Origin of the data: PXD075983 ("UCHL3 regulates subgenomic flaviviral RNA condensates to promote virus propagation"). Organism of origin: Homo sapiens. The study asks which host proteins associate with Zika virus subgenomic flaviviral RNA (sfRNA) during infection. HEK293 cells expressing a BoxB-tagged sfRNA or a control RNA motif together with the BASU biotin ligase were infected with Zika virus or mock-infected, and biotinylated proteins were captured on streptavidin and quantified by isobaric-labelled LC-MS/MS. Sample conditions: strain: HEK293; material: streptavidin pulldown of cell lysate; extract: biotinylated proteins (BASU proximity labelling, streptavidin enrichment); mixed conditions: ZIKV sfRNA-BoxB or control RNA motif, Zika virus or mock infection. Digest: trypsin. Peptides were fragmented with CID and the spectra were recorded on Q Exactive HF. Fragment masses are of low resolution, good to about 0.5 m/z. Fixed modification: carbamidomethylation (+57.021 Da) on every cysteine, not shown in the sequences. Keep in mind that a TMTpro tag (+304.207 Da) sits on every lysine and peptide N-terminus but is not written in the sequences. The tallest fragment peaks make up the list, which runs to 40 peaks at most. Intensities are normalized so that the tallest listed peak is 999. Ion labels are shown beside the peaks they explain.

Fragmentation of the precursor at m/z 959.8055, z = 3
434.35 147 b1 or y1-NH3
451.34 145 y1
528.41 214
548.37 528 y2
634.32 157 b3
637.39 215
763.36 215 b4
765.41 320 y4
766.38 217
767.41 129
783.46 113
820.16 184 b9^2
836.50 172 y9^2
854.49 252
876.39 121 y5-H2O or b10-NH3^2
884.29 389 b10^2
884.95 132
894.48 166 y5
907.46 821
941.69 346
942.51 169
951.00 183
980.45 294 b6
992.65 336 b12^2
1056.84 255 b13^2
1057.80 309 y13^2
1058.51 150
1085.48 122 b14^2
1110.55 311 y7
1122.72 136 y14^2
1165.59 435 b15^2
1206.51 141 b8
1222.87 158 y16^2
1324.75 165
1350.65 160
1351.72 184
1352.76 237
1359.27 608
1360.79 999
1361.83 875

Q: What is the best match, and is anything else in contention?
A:
#1 EAEEGCPEKESEEGCPK | confident, 99%

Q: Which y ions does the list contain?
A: y1, y2, y4, y5, y7, y9, y13, y14 and y16.

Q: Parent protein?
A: 17S U2 SnRNP complex component HTATSF1 (HTATSF1, O43719), residues 457 to 473.